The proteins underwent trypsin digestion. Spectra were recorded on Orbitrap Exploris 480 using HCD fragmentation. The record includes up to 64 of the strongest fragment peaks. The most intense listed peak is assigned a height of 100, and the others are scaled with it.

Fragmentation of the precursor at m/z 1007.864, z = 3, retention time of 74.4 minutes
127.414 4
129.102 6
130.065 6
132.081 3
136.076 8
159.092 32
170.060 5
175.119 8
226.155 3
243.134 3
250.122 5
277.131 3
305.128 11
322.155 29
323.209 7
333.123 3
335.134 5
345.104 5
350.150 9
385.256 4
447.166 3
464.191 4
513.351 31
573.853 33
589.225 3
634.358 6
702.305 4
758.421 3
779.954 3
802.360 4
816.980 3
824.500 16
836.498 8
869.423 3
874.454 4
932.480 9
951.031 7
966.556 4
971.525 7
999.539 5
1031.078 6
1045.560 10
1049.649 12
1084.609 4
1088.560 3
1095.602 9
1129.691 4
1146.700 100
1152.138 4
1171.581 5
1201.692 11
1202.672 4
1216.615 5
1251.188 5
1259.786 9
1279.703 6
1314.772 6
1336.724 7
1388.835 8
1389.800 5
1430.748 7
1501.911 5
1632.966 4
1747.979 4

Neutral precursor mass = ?
Take the m/z, subtract 1.00728, multiply what remains by 3, and you get 3020.570 Da.

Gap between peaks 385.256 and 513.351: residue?
Between the peaks lies a gap of 128.095, matching lysine (K), for which the residue mass is 128.095.

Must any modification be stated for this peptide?
No, there is none to report.

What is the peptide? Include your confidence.
WYNGPTLEEALDMLEIPPKPVDKPLR, confident, 99%

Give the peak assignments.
{"175.119": "y1", "385.256": "y3", "513.351": "y4", "824.500": "y7", "1049.649": "y9", "1146.700": "y10", "573.853": "y10(2+)", "1259.786": "y11", "1388.835": "y12", "1501.911": "y13", "1632.966": "y14", "816.980": "y14(2+)", "1747.979": "y15", "966.556": "y17(2+)", "1031.078": "y18(2+)", "1095.602": "y19(2+)", "1152.138": "y20(2+)", "1202.672": "y21(2+)", "1251.188": "y22(2+)", "1279.703": "y23(2+)", "1336.724": "y24(2+)", "350.150": "b2", "464.191": "b3", "447.166": "b3-NH3", "322.155": "a2", "226.155": "internal PK", "243.134": "internal LE", "323.209": "internal PPK", "335.134": "internal YNG", "634.358": "internal PPKPVD", "136.076": "imm. Y", "159.092": "imm. W"}

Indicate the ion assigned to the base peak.
At m/z 1146.700 the ion is y10, which denotes the last 10 residues (PPKPVDKPLR), charge 1+.

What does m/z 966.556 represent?
m/z 966.556 is y17(2+): the last 17 residues (ALDMLEIPPKPVDKPLR), charge 2+.

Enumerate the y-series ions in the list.
y1, y3, y4, y7, y9, y10, y11, y12, y13, y14, y15, y17, y18, y19, y20, y21, y22, y23 and y24.

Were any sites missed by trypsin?
Zero missed sites.